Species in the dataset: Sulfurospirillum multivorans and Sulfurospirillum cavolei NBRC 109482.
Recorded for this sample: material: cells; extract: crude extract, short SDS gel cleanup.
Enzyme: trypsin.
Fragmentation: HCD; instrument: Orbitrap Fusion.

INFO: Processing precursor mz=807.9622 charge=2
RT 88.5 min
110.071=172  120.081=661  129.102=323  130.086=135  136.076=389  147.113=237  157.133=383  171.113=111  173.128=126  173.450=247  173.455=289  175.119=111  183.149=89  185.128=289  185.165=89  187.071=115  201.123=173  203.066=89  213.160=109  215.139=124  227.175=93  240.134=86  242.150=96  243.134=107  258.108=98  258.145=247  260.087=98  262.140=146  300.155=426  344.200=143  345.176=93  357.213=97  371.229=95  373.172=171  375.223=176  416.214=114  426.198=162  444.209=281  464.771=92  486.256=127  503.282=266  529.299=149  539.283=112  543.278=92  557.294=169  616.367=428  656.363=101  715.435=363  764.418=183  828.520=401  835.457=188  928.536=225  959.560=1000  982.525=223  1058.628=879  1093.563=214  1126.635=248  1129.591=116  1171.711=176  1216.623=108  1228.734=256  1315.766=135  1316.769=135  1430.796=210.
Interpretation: LADSGLVMLVIQLDK
Confidence: 0.99
Mods: none; Intensity explained: 66%; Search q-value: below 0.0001; Protein's organism: Sulfurospirillum multivorans; Precursor neutral mass: 1613.910 Da; Stretches of unproven order: L1-A2
Peak labels: 147.113 -> y1+, 262.140 -> y2+, 375.223 -> y3+, 503.282 -> y4+, 616.367 -> y5+, 715.435 -> y6+, 828.520 -> y7+, 959.560 -> y8+, 1058.628 -> y9+, 1171.711 -> y10+, 1228.734 -> y11+, 1315.766 -> y12+, 1430.796 -> y13+, 185.128 -> b2+, 300.155 -> b3+, 444.209 -> b5+, 557.294 -> b6+, 656.363 -> b7+, 129.102 -> y1-H2O+, 130.086 -> y1-NH3+, 357.213 -> y3-H2O+, 486.256 -> y4-NH3+, 426.198 -> b5-H2O+, 539.283 -> b6-H2O+, 157.133 -> a2+, 416.214 -> a5+, 529.299 -> a6+, 171.113 -> internal-GL, 185.165 -> internal-LV-CO, 187.071 -> internal-AD, 203.066 -> internal-DS, 213.160 -> internal-LV, 240.134 -> internal-SGL-H2O, 242.150 -> internal-IQ, 258.145 -> internal-SGL, 260.087 -> internal-DSG, 344.200 -> internal-LVM, 373.172 -> internal-DSGL, 1316.769 -> y12+ M+1